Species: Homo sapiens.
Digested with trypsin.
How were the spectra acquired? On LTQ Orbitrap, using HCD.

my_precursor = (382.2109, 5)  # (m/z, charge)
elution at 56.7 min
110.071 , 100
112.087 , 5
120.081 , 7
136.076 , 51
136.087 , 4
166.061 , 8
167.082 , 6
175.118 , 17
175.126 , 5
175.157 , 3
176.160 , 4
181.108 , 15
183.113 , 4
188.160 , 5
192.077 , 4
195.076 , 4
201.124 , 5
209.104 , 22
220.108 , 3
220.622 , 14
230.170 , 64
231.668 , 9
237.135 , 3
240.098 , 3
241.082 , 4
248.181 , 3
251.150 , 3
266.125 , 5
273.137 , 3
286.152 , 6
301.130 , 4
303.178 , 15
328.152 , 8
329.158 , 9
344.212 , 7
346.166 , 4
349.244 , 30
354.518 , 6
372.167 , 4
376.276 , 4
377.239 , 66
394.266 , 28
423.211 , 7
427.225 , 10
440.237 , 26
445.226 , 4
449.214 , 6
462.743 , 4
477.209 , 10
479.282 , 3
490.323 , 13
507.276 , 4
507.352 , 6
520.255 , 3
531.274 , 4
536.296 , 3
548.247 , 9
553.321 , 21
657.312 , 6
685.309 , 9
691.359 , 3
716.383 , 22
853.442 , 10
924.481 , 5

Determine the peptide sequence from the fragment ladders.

Precursor m/z 382.2109 at 5+ works out to 1906.018 Da neutral mass.

We read the y series from the C-terminus, starting from water plus a proton (19.018):
y1 175.118: +156.100 = R
y2 303.178: +128.060 = Q
y3 440.237: +137.059 = H
y4 553.321: +113.084 = L/I
y5 716.383: +163.062 = Y
y6 853.442: +137.059 = H
y7 924.481: +71.039 = A
The whole peptide (MH+) lies 982.54 above the last y ion, matching an open gap

Beginning at a proton (1.007), read the b ions from the N-terminus:
b1 377.239: +376.232 = F with the terminal +229.16
b2 490.323: +113.084 = L/I

The complement of y 924.481 lies 493.23 from b 490.323: an open gap

Putting the steps together: [+229.1629]-FL<gap 493.23>AHYLHQR. This is not a full sequence. Leu and Ile weigh the same, so both are written L.

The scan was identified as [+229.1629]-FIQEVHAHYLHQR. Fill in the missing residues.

Gap 493.23 -> QEVH (493.228)
Calculated mass 1906.016 Da; observed 1906.018 Da.

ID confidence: 0.99
Fragment ions:
110.07 immonium H
112.09 immonium R-NH3
120.08 immonium F
136.08 immonium Y
175.12 y1
181.11 int(HA-CO)
209.10 int(HA)
220.62 y3++
230.17 cleaved tag
237.14 int(VH)
251.15 int(LH)
266.13 int(HQ)
273.14 int(HY-CO)
286.15 y2-NH3
301.13 int(HY)
303.18 y2
349.24 a1
354.52 y8+++
372.17 int(AHY)
377.24 b1
423.21 y3-NH3
427.23 y6++
440.24 y3
462.74 y7++
490.32 b2
531.27 y8++
536.30 y4-NH3
553.32 y4
716.38 y5
853.44 y6
924.48 y7